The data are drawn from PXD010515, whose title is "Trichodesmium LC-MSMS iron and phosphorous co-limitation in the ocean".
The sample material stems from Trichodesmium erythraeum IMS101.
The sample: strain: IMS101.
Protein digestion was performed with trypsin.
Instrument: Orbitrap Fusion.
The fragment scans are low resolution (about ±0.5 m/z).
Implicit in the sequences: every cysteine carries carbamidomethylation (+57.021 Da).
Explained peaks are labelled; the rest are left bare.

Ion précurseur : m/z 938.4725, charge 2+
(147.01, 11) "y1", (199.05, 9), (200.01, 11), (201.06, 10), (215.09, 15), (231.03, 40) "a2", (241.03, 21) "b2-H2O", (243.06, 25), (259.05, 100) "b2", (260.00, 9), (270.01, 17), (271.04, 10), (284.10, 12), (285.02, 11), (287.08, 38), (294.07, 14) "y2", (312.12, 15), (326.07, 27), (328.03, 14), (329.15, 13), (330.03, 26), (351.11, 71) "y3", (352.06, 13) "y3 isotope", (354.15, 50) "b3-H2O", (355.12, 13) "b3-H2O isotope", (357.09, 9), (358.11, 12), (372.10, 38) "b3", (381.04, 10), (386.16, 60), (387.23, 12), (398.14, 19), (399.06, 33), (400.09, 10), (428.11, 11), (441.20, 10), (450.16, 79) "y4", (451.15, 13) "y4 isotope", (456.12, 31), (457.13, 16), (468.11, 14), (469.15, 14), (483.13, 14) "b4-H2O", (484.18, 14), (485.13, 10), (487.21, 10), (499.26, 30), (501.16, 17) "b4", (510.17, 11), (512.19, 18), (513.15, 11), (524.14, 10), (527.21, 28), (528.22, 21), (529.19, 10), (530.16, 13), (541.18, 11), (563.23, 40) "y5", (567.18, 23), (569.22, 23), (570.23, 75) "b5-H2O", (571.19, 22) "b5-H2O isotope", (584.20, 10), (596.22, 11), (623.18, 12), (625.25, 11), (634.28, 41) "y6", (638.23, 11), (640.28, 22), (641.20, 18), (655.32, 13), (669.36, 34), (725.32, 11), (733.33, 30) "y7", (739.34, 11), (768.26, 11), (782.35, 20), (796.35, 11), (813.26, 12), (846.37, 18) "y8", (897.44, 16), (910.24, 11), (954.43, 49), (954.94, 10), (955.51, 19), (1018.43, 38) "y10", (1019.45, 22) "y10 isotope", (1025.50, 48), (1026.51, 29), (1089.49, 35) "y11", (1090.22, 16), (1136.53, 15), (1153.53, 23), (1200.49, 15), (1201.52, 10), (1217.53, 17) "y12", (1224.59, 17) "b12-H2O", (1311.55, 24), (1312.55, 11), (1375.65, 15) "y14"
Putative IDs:
#1 EEIESAQAGDIVAIVGM(+15.99)K (0.99)
Calculated monoisotopic mass: 1874.9295 Da
Mass error: +0.5 ppm
Explained intensity: 40%
Bonds covered: 14 of 17
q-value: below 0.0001
Protein's organism: Trichodesmium erythraeum
Neutral mass: 1874.930 Da
Stretches of unproven order: S5-A6, G9-D10